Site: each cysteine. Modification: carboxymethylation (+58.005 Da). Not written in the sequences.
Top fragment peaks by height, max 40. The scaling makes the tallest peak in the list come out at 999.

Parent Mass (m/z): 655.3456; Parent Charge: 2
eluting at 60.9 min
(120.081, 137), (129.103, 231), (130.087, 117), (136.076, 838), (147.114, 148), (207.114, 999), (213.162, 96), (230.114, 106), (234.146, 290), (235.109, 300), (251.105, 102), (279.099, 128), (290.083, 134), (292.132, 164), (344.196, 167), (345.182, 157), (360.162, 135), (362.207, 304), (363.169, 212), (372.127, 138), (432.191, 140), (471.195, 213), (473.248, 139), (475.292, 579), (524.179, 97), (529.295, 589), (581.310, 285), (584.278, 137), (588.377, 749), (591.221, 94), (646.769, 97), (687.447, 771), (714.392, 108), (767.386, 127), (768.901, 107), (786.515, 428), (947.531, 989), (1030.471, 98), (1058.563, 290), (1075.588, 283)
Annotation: a_2+ (207.114) | y_8+ (947.531) | immonium Y (136.076) | y_6+ (687.447) | y_5+ (588.377) | y_9-H2O++ (529.295) | y_4+ (475.292) | y_7+ (786.515) | y_3+ (362.207) | b_2+ (235.109) | y_2+ (234.146) | y_9-NH3+ (1058.563) | y_9+ (1075.588) | y_1-H2O+ (129.103) | b_3+ (363.169) | y_3-H2O+ (344.196) | int. YQ (292.132) | y_3-NH3+ (345.182) | y_1+ (147.114) | int. CVVL (473.248) | int. CVV (360.162) | int. QC (290.083) | y_1-NH3+ (130.087) | int. VL (213.162)
Putative peptide: AYQCVVLLQSK
Probability correct: 99%
Modifications: only the fixed ones
Intensity explained: 81%
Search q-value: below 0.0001
Source protein: Arginine--tRNA ligase, cytoplasmic (Rars1, Q9D0I9)
Location: 290-300
Protein's organism: Mus musculus
Measured neutral mass: 1308.677 Da
Stretches of unproven order: A1-Y2

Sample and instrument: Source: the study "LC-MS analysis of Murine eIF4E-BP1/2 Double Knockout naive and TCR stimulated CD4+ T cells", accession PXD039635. Taxonomy: Mus musculus. The sample: material: CD4+ T cells. Digestion enzyme: trypsin. Analysis was carried out on Orbitrap Fusion.